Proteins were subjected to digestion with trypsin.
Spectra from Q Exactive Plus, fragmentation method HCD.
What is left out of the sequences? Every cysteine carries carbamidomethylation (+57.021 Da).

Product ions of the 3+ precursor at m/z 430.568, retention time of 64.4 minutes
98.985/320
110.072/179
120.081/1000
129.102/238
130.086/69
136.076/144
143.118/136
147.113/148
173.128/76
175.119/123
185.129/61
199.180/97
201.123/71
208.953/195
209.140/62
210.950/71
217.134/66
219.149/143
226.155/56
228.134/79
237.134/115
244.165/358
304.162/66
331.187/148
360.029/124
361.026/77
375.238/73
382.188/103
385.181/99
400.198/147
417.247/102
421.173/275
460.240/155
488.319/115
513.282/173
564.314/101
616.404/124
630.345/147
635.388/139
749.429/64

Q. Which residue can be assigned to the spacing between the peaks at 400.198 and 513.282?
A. The gap comes to 113.084. The residue that fits is leucine or isoleucine (L/I), residue mass 113.084.

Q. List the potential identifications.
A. HVYLFGISEPK
Confidence in the match: 0.99

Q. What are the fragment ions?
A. immonium H = 110.072, immonium F = 120.081, y1-H2O = 129.102, y1-NH3 = 130.086, immonium Y = 136.076, y1 = 147.113, internal-IS-CO = 173.128, internal-IS = 201.123, a2 = 209.140, y2-H2O = 226.155, b2 = 237.134, y2 = 244.165, b3-H2O = 382.188, b3 = 400.198, y4 = 460.240, b4 = 513.282, y6 = 630.345